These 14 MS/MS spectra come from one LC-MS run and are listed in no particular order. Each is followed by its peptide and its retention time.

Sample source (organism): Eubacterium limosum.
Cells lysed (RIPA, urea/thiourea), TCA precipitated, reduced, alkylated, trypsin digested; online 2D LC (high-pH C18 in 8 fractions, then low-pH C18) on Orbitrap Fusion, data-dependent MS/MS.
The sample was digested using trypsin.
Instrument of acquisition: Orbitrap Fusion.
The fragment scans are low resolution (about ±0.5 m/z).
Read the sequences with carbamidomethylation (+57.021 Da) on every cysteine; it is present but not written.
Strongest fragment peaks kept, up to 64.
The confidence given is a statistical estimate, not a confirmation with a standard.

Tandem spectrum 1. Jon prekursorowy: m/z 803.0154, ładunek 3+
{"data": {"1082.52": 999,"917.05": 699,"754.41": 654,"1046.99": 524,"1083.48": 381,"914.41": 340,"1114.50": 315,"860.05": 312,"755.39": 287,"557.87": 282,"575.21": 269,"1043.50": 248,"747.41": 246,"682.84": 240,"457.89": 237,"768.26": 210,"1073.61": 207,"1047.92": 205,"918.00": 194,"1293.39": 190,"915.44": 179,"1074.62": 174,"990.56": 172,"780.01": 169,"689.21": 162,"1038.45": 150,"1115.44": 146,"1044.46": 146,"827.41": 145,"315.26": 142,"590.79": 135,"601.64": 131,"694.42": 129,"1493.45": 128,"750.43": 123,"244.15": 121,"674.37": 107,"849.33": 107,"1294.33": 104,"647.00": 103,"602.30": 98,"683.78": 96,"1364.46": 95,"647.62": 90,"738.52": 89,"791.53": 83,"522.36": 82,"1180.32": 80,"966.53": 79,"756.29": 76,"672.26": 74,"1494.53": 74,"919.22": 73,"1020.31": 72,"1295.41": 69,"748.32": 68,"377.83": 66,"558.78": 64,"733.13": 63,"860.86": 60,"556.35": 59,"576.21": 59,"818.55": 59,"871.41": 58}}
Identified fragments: 244.15 -> y2, 315.26 -> y3, 377.83 -> y8^2+, 457.89 -> y9^2+, 522.36 -> y10^2+, 556.35 -> y6, 557.87 -> y11^2+, 575.21 -> b5, 576.21 -> b5 iso1, 590.79 -> b10^2+, 647.62 -> b11^2+, 672.26 -> b6-NH3, 682.84 -> b12^2+, 689.21 -> b6, 694.42 -> y13^2+, 747.41 -> b13^2+, 754.41 -> y8, 755.39 -> y8 iso1, 780.01 -> y15^2+, 827.41 -> b14^2+, 849.33 -> b7, 860.05 -> y16^2+, 914.41 -> y9, 915.44 -> y9 iso1, 917.05 -> y17^2+, 966.53 -> y18^2+, 990.56 -> b18^2+, 1020.31 -> b9, 1043.50 -> y10, 1044.46 -> y10 iso1, 1073.61 -> b20-H2O^2+, 1082.52 -> b20^2+, 1114.50 -> y11, 1115.44 -> y11 iso1, 1180.32 -> b10, 1293.39 -> b11, 1294.33 -> b11 iso1, 1364.46 -> b12, 1493.45 -> b13, 1494.53 -> b13 iso1
Top candidate: NSNCVNCGNCIAECPTGALAPK (0.99)
Eluted at 26.7 min

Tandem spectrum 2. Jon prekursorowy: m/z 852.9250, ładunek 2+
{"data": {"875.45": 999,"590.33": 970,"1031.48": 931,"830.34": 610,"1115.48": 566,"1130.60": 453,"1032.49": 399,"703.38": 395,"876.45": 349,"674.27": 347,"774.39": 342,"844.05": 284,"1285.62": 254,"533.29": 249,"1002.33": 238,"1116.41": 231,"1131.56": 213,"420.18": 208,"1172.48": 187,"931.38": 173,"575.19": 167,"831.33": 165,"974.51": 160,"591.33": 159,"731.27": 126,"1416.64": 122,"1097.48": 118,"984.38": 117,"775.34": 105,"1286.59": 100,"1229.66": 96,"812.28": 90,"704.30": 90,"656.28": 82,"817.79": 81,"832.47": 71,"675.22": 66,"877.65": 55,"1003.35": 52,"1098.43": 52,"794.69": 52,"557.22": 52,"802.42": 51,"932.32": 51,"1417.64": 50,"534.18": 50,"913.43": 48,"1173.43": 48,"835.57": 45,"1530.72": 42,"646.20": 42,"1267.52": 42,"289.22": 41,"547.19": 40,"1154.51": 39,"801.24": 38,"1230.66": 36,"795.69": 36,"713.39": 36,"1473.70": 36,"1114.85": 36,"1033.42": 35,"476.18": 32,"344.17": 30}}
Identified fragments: 289.22 -> y2, 420.18 -> y3, 476.18 -> b4, 533.29 -> y4, 534.18 -> y4 iso1, 547.19 -> a5, 557.22 -> b5-H2O, 575.19 -> b5, 590.33 -> y5, 591.33 -> y5 iso1, 646.20 -> a6, 656.28 -> b6-H2O, 674.27 -> b6, 675.22 -> b6 iso1, 703.38 -> y6, 704.30 -> y6 iso1, 713.39 -> b7-H2O, 731.27 -> b7, 774.39 -> y7, 775.34 -> y7 iso1, 802.42 -> a8, 812.28 -> b8-H2O, 817.79 -> y15^2+, 830.34 -> b8, 831.33 -> b8 iso1, 844.05 -> parent-H2O^2+, 875.45 -> y8, 876.45 -> y8 iso1, 913.43 -> b9-H2O, 931.38 -> b9, 932.32 -> b9 iso1, 974.51 -> y9, 984.38 -> b10-H2O, 1002.33 -> b10, 1003.35 -> b10 iso1, 1031.48 -> y10, 1032.49 -> y10 iso1, 1097.48 -> b11-H2O, 1098.43 -> b11-H2O iso1, 1115.48 -> b11, 1116.41 -> b11 iso1, 1130.60 -> y11, 1131.56 -> y11 iso1, 1154.51 -> b12-H2O, 1172.48 -> b12, 1173.43 -> b12 iso1, 1229.66 -> y12, 1230.66 -> y12 iso1, 1267.52 -> b13-H2O, 1285.62 -> b13, 1286.59 -> b13 iso1, 1416.64 -> b14, 1417.64 -> b14 iso1, 1473.70 -> y14, 1530.72 -> b15
Top candidate: ACDEVVGVTALGLMNR (0.99)
Eluted at 33.3 min

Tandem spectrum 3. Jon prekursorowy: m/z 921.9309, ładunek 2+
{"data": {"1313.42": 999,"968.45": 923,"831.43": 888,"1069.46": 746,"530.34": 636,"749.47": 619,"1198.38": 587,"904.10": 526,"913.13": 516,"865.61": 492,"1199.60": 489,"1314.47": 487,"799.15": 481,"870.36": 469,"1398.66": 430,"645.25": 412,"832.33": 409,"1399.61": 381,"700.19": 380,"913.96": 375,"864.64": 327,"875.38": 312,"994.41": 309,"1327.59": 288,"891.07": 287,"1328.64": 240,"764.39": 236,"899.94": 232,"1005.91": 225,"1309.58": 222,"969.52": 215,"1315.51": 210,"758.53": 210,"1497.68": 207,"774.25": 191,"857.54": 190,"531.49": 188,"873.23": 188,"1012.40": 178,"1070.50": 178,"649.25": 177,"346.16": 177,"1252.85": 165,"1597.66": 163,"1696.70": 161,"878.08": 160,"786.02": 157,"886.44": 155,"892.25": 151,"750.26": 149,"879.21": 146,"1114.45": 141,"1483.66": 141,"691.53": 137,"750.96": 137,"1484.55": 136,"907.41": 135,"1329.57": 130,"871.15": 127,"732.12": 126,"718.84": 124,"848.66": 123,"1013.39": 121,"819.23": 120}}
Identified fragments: 346.16 -> b3, 530.34 -> y6, 531.49 -> y6 iso1, 645.25 -> b6 or y7, 700.19 -> y14^2+, 749.47 -> y15^2+, 774.25 -> b7 or y8, 799.15 -> y16^2+, 831.43 -> y9, 832.33 -> y9 iso1, 864.64 -> y17^2+, 875.38 -> b8, 913.13 -> parent-H2O^2+, 968.45 -> y10, 969.52 -> y10 iso1, 994.41 -> b9-H2O, 1012.40 -> b9, 1013.39 -> b9 iso1, 1069.46 -> y11, 1070.50 -> y11 iso1, 1198.38 -> y12 or b11, 1309.58 -> y13-H2O, 1313.42 -> b12, 1314.47 -> b12 iso1, 1327.59 -> y13, 1328.64 -> y13 iso1, 1398.66 -> y14, 1399.61 -> y14 iso1, 1483.66 -> b14, 1484.55 -> b14 iso1, 1497.68 -> y15, 1597.66 -> b16, 1696.70 -> b17
Top candidate: DMVVAEETHGEDGLGGVK (0.99)
Eluted at 26.3 min

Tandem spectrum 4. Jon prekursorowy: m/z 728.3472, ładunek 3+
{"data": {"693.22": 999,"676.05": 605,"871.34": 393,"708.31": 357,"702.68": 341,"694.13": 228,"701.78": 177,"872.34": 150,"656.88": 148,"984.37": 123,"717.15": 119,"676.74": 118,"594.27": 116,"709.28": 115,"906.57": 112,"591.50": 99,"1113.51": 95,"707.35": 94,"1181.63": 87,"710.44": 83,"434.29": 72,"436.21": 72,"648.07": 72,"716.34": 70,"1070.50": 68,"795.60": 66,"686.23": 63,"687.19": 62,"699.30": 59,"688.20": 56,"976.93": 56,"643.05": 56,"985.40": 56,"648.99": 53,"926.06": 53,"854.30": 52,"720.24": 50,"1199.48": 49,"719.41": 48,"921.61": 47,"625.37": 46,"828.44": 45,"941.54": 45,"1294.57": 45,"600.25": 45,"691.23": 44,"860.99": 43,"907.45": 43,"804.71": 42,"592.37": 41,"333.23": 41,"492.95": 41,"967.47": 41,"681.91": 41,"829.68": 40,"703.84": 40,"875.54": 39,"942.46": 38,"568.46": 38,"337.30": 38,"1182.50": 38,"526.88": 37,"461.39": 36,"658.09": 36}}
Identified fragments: 333.23 -> y3, 434.29 -> y4, 436.21 -> y7^2+, 591.50 -> b11-H2O^2+, 594.27 -> y5, 600.25 -> b11^2+, 625.37 -> b6, 656.88 -> b12^2+, 691.23 -> y6-NH3, 708.31 -> y6, 709.28 -> y6 iso1, 795.60 -> b14^2+, 854.30 -> y7-NH3, 871.34 -> y7, 872.34 -> y7 iso1, 875.54 -> b15^2+, 906.57 -> y16^2+, 926.06 -> b16^2+, 984.37 -> y8, 985.40 -> y8 iso1, 1070.50 -> b10, 1113.51 -> y9, 1181.63 -> b11-H2O, 1199.48 -> b11
Top candidate: ENKPGVSNLMEIYNCTTGR (0.99)
Eluted at 31.3 min

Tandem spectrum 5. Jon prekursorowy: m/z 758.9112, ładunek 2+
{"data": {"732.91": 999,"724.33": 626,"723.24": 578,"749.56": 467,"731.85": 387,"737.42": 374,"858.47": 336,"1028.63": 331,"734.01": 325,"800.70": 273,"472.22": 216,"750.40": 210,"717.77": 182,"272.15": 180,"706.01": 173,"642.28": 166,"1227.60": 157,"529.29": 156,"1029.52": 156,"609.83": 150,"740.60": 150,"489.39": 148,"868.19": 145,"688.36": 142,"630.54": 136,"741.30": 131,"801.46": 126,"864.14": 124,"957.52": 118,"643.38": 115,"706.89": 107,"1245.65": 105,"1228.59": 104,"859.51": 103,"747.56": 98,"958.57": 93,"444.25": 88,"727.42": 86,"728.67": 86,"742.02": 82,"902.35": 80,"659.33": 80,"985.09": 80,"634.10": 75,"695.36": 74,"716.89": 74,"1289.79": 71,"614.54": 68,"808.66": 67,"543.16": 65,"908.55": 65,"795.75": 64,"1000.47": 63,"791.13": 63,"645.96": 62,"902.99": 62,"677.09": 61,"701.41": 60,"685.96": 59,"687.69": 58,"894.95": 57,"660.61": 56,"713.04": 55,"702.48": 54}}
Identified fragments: 272.15 -> y2, 472.22 -> b5-NH3 or y4, 489.39 -> b5, 529.29 -> y5, 543.16 -> b6-NH3, 642.28 -> b7-NH3, 659.33 -> b7, 741.30 -> b8-NH3 or y7-H2O, 749.56 -> parent-H2O^2+, 858.47 -> y8, 859.51 -> y8 iso1, 957.52 -> y9, 1028.63 -> y10, 1029.52 -> y10 iso1, 1227.60 -> b13-H2O, 1245.65 -> b13
Top candidate: FGANVAVVETGSIPR (0.99)
Eluted at 29.3 min

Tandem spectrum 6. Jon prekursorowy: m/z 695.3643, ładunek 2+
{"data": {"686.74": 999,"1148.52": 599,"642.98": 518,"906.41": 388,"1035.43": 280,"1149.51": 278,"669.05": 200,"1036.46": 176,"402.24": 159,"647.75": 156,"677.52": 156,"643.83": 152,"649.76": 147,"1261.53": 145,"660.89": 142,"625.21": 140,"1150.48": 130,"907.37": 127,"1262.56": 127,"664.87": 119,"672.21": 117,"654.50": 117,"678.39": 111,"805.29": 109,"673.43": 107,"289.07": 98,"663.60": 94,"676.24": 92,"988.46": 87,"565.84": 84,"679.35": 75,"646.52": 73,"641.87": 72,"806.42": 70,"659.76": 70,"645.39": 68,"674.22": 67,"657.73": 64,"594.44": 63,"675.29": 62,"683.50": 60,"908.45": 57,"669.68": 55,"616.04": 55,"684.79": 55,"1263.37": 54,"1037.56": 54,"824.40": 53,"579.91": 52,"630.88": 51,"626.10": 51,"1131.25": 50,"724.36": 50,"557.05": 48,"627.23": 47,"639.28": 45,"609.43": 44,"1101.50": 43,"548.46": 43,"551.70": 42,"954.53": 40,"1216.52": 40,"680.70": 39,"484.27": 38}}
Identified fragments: 289.07 -> y3, 402.24 -> y4, 484.27 -> b4, 565.84 -> y10-H2O^2+, 645.39 -> y6, 686.74 -> parent-H2O^2+, 805.29 -> y7, 806.42 -> y7 iso1, 906.41 -> y8, 907.37 -> y8 iso1, 988.46 -> b8, 1035.43 -> y9, 1036.46 -> y9 iso1, 1101.50 -> b9, 1148.52 -> y10, 1149.51 -> y10 iso1, 1261.53 -> y11, 1262.56 -> y11 iso1
Top candidate: KILETCNEIGGR (0.99)
Eluted at 22.8 min

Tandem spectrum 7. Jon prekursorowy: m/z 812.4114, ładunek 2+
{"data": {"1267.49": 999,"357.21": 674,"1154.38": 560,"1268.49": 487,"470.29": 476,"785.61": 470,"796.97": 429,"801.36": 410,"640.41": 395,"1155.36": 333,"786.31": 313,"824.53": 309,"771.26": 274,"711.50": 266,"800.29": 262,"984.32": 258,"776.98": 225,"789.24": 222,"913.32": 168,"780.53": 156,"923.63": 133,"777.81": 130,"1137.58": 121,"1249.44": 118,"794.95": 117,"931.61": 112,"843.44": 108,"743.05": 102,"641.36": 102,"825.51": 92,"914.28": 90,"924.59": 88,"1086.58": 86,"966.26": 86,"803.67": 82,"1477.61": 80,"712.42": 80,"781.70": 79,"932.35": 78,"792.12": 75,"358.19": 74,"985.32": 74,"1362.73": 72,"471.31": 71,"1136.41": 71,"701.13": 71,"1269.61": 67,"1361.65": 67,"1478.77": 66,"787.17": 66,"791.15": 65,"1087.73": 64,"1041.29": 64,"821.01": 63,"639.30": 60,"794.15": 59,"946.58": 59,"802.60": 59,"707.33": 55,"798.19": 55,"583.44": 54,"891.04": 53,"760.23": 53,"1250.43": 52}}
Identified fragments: 357.21 -> y3, 358.19 -> y3 iso1, 470.29 -> y4, 471.31 -> y4 iso1, 583.44 -> y5, 640.41 -> y6, 641.36 -> y6 iso1, 701.13 -> b5, 711.50 -> y7, 712.42 -> y7 iso1, 800.29 -> b6, 803.67 -> parent-H2O^2+, 824.53 -> y8, 825.51 -> y8 iso1, 913.32 -> b7, 914.28 -> b7 iso1, 923.63 -> y9, 924.59 -> y9 iso1, 966.26 -> b8-H2O, 984.32 -> b8, 985.32 -> b8 iso1, 1041.29 -> b9, 1086.58 -> y10, 1087.73 -> y10 iso1, 1136.41 -> b10-H2O, 1154.38 -> b10, 1155.36 -> b10 iso1, 1249.44 -> b11-H2O, 1250.43 -> b11-H2O iso1, 1267.49 -> b11, 1268.49 -> b11 iso1, 1361.65 -> y12, 1362.73 -> y12 iso1, 1477.61 -> b13, 1478.77 -> b13 iso1
Top candidate: DM[Oxidation]DCYVLAGIIPLK (0.99)
Eluted at 37.4 min

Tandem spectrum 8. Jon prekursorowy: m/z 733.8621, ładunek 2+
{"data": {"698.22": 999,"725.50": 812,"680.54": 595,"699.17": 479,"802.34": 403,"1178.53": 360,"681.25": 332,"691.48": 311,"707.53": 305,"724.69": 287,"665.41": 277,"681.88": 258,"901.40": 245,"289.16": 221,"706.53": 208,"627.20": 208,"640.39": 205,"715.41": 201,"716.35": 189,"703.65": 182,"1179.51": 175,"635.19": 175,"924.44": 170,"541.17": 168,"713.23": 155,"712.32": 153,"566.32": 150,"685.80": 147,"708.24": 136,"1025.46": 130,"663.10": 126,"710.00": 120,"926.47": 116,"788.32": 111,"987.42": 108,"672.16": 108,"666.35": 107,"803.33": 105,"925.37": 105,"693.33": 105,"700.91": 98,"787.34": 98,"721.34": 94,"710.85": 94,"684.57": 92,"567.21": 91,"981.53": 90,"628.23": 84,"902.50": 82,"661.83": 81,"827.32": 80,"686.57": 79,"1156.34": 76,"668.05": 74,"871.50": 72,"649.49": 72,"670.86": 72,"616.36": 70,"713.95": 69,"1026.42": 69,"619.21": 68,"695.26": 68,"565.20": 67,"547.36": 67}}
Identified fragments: 289.16 -> y2, 541.17 -> y4, 640.39 -> y5, 668.05 -> y11-H2O^2+, 680.54 -> b6, 724.69 -> parent-H2O^2+, 787.34 -> y6, 827.32 -> b7, 924.44 -> y7, 925.37 -> y7 iso1, 926.47 -> b8, 1025.46 -> y8, 1026.42 -> y8 iso1, 1178.53 -> b10, 1179.51 -> b10 iso1
Top candidate: NVDITHFVHDNR (0.99)
Eluted at 25.5 min

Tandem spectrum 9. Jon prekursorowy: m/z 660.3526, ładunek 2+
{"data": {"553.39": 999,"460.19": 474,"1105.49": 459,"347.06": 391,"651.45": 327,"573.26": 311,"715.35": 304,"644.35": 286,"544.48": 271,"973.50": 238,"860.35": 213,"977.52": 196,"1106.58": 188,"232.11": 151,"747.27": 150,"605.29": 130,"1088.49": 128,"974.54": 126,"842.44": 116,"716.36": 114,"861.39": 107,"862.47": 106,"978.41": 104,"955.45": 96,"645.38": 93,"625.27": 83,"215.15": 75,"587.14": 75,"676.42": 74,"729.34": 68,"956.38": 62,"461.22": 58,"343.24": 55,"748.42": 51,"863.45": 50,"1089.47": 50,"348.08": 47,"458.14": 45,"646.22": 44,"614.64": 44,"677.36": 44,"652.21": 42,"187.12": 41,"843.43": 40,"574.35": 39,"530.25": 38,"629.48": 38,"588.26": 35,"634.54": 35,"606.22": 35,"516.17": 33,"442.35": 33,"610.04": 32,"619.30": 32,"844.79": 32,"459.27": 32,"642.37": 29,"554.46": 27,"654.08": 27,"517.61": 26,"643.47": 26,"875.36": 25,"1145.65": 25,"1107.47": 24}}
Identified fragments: 187.12 -> a2, 232.11 -> y2, 343.24 -> b3, 347.06 -> y3, 458.14 -> b4, 460.19 -> y4, 461.22 -> y4 iso1, 553.39 -> y10^2+, 573.26 -> y5, 574.35 -> y5 iso1, 587.14 -> b5-H2O, 605.29 -> b5, 606.22 -> b5 iso1, 644.35 -> y6, 645.38 -> y6 iso1, 651.45 -> parent-H2O^2+, 676.42 -> b6, 715.35 -> y7, 716.36 -> y7 iso1, 729.34 -> b7-H2O, 747.27 -> b7, 748.42 -> b7 iso1, 842.44 -> b8-H2O, 860.35 -> b8, 861.39 -> b8 iso1, 955.45 -> b9-H2O, 973.50 -> b9, 974.54 -> b9 iso1, 977.52 -> y9, 978.41 -> y9 iso1, 1088.49 -> b10, 1089.47 -> b10 iso1, 1105.49 -> y10, 1106.58 -> y10 iso1, 1145.65 -> b11
Top candidate: TIQDFAALLDGR (0.99)
Eluted at 35.9 min

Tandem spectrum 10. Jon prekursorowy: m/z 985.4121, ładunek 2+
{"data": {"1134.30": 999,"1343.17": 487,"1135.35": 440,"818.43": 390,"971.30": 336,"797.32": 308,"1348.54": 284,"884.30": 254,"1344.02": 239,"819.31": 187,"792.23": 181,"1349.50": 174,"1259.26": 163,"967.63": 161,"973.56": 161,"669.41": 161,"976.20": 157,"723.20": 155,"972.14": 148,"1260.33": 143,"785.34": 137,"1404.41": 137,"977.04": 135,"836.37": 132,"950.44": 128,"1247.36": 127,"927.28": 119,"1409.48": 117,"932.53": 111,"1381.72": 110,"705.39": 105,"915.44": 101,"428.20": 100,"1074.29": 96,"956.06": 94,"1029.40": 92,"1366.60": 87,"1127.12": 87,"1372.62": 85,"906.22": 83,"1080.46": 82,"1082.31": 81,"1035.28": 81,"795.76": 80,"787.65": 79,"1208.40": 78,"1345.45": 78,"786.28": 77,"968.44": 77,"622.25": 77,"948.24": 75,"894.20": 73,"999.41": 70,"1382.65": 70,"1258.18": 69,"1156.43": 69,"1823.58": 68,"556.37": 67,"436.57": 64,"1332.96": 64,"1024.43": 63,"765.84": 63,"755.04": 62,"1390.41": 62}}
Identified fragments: 622.25 -> b5, 705.39 -> b6-H2O, 723.20 -> b6, 795.76 -> y13^2+, 797.32 -> y6, 818.43 -> b7-H2O, 819.31 -> b7-H2O iso1, 836.37 -> b7, 884.30 -> y7, 971.30 -> y8, 972.14 -> y8 iso1, 976.20 -> parent-H2O^2+, 999.41 -> b8, 1134.30 -> y9, 1135.35 -> y9 iso1, 1156.43 -> b10-NH3, 1247.36 -> y10, 1348.54 -> y11, 1349.50 -> y11 iso1, 1823.58 -> b15
Top candidate: DTYEITIYSSCCNTDK (0.99)
Eluted at 29.1 min

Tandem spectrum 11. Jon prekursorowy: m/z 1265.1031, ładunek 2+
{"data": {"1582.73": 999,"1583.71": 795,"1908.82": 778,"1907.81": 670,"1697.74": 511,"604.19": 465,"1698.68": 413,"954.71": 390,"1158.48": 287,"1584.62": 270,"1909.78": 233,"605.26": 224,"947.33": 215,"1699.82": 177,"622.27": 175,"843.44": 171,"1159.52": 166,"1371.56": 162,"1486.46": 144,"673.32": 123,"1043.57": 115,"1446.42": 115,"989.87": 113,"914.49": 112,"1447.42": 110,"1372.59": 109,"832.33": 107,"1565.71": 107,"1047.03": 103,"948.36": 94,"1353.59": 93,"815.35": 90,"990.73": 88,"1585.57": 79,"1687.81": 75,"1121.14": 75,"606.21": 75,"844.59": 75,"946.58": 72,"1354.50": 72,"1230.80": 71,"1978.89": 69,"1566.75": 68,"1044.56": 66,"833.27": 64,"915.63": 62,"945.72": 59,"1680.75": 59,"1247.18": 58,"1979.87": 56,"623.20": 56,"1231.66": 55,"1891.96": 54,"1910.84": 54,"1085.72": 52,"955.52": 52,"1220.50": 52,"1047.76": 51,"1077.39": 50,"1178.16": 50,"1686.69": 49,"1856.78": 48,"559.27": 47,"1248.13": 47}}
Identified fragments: 559.27 -> y5, 604.19 -> b5-H2O, 605.26 -> b5-H2O iso1, 622.27 -> b5, 623.20 -> b5 iso1, 673.32 -> y6, 815.35 -> b7-NH3, 832.33 -> b7, 833.27 -> b7 iso1, 843.44 -> y8, 844.59 -> y8 iso1, 914.49 -> y9, 915.63 -> y9 iso1, 947.33 -> b8, 948.36 -> b8 iso1, 954.71 -> y18^2+, 989.87 -> y19^2+, 1043.57 -> y10, 1044.56 -> y10 iso1, 1047.03 -> y20^2+, 1158.48 -> b10 or y11, 1353.59 -> y13-H2O or b12-H2O, 1371.56 -> b12 or y13, 1486.46 -> b13, 1565.71 -> y15-NH3, 1566.75 -> y15-NH3 iso1, 1582.73 -> y15, 1583.71 -> y15 iso1, 1680.75 -> y16-NH3, 1686.69 -> b15, 1697.74 -> y16, 1698.68 -> y16 iso1, 1856.78 -> b17, 1907.81 -> y18, 1908.82 -> y18 iso1, 1978.89 -> y19, 1979.87 -> y19 iso1
Top candidate: ECFNAPIDPNNVDEAGLNALIDK (0.99)
Eluted at 35.8 min

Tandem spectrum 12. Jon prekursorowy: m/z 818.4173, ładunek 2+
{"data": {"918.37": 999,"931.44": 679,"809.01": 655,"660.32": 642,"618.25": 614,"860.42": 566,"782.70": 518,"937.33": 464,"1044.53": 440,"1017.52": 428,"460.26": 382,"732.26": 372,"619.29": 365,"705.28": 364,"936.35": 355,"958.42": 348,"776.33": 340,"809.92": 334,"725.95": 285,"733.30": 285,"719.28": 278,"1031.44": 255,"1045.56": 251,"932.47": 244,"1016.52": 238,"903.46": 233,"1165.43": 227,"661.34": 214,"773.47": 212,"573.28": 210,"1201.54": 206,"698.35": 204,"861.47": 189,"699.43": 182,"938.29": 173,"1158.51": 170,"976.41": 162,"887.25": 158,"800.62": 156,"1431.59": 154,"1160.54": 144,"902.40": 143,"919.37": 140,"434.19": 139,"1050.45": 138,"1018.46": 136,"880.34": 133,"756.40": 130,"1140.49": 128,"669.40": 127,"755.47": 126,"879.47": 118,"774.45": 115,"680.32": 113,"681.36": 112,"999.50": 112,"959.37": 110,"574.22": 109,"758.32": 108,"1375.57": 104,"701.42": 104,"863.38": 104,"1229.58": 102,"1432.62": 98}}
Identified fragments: 460.26 -> y4, 573.28 -> y5, 660.32 -> y6, 661.34 -> y6 iso1, 680.32 -> y13^2+, 705.28 -> b6, 756.40 -> y7-NH3, 758.32 -> b7-H2O, 773.47 -> y7, 774.45 -> y7 iso1, 776.33 -> b7, 860.42 -> y8, 861.47 -> y8 iso1, 863.38 -> b8, 931.44 -> y9, 932.47 -> y9 iso1, 958.42 -> b9-H2O, 959.37 -> b9-H2O iso1, 976.41 -> b9, 1044.53 -> y10, 1045.56 -> y10 iso1, 1158.51 -> b11-H2O, 1229.58 -> b12-H2O, 1375.57 -> b13
Top candidate: M[Oxidation]EDSLLASISIAQNK (0.99)
Eluted at 32.3 min

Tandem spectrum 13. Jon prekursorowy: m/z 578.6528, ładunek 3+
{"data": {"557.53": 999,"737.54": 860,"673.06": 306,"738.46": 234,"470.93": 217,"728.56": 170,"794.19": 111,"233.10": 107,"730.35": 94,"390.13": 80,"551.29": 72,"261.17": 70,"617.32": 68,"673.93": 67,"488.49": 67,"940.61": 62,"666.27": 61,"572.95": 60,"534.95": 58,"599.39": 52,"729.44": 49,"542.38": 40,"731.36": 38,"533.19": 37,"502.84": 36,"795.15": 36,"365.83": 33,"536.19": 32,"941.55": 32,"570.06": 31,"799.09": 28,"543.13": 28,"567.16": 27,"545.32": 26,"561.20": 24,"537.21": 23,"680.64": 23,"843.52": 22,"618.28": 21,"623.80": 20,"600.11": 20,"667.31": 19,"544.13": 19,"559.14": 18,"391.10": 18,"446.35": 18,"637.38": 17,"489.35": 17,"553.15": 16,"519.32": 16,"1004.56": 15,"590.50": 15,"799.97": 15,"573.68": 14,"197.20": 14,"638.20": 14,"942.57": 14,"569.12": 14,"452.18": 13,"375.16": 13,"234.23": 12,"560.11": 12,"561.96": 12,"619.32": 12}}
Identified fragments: 233.10 -> a2, 261.17 -> b2, 365.83 -> y6^2+, 390.13 -> b3, 391.10 -> b3 iso1, 470.93 -> y8^2+, 488.49 -> y4, 489.35 -> y4 iso1, 502.84 -> b8^2+, 534.95 -> y9^2+, 617.32 -> y5, 618.28 -> y5 iso1, 623.80 -> b10^2+, 666.27 -> b5, 667.31 -> b5 iso1, 673.06 -> y11^2+, 680.64 -> b11^2+, 728.56 -> y12-H2O^2+, 730.35 -> y6, 731.36 -> y6 iso1, 737.54 -> y12^2+, 794.19 -> y13^2+ or b6, 843.52 -> y7, 940.61 -> y8, 941.55 -> y8 iso1
Top candidate: M[Oxidation]IEFEKPIIEIVEK (0.99)
Eluted at 32.4 min

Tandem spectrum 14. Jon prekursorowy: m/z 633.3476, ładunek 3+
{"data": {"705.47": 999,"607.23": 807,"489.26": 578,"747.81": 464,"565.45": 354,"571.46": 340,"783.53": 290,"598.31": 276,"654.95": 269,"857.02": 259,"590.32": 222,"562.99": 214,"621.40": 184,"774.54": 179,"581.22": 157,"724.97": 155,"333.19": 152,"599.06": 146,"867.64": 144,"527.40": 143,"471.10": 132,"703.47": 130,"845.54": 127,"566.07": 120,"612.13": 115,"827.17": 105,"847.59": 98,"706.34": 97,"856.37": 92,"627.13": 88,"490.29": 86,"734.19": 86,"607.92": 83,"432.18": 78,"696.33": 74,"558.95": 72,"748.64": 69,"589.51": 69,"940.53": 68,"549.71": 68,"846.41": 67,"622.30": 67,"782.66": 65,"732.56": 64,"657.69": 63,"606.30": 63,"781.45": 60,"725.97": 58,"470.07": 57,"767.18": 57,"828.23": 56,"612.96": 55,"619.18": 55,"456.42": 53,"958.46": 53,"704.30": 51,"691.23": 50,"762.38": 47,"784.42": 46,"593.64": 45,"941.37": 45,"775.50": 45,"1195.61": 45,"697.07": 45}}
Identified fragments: 333.19 -> y3, 432.18 -> y4, 489.26 -> y5, 490.29 -> y5 iso1, 527.40 -> b10^2+ or y11-H2O^2+, 562.99 -> b11^2+, 590.32 -> y6, 598.31 -> b12^2+, 654.95 -> b13^2+, 703.47 -> y7, 704.30 -> y7 iso1, 705.47 -> b14^2+, 724.97 -> b15-H2O^2+, 734.19 -> b15^2+, 774.54 -> y8, 775.50 -> y8 iso1, 783.53 -> b16^2+, 827.17 -> b17^2+, 845.54 -> y9, 846.41 -> y9 iso1, 847.59 -> y17-H2O^2+, 856.37 -> y17^2+, 867.64 -> b18-H2O^2+, 940.53 -> b9, 941.37 -> b9 iso1, 958.46 -> y10, 1195.61 -> b12
Top candidate: ADPTAEQNILAALTGVSVK (0.99)
Eluted at 38.5 min